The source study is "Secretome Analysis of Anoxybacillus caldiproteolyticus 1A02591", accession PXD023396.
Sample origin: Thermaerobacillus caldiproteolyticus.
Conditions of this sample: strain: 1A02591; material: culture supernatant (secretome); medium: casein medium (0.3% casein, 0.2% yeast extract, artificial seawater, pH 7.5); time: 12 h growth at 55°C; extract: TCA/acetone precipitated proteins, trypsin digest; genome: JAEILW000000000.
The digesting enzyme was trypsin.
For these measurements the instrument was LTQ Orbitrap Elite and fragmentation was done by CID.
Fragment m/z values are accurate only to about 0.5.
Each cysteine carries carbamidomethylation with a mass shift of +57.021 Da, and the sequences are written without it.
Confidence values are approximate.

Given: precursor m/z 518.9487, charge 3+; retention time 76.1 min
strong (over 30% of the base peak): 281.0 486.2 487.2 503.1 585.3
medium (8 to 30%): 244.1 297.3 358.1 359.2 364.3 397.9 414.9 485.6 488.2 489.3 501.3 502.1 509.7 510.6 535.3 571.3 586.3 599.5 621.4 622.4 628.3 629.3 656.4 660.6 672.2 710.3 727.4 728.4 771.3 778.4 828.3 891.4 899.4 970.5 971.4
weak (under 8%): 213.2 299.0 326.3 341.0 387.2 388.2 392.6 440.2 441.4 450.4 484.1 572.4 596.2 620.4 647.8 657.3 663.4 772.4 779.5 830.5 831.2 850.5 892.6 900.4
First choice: IVINMGVGDAVQNPK (secure, 99%)
Modified residues: none
Formula: C67H115N19O21S
Calculated mass: 1553.8236 Da
Precursor error: +0.5 ppm
Share of listed intensity explained: 58%
Backbone bonds with an ion: 12 of 14
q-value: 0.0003
Order not shown by the fragments: I1-V2, P14-K15
What each peak is:
ion	m/z
b2	213.2
y2	244.1
b3	326.3
y3	358.1
b7^2+	364.3
b8^2+	392.6
y8^2+	414.9
b4	440.2
b9^2+	450.4
b10^2+	485.6
y4	486.2
y4 isotope	487.2
b11^2+	535.3
b5	571.3
b5 isotope	572.4
y5	585.3
y5 isotope	586.3
b12^2+	599.5
b6	628.3
b6 isotope	629.3
y6 or b13^2+	656.4
b7-NH3	710.3
b7	727.4
b7 isotope	728.4
y7	771.3
y7 isotope	772.4
y8	828.3
b9	899.4
b9 isotope	900.4
b10	970.5
b10 isotope	971.4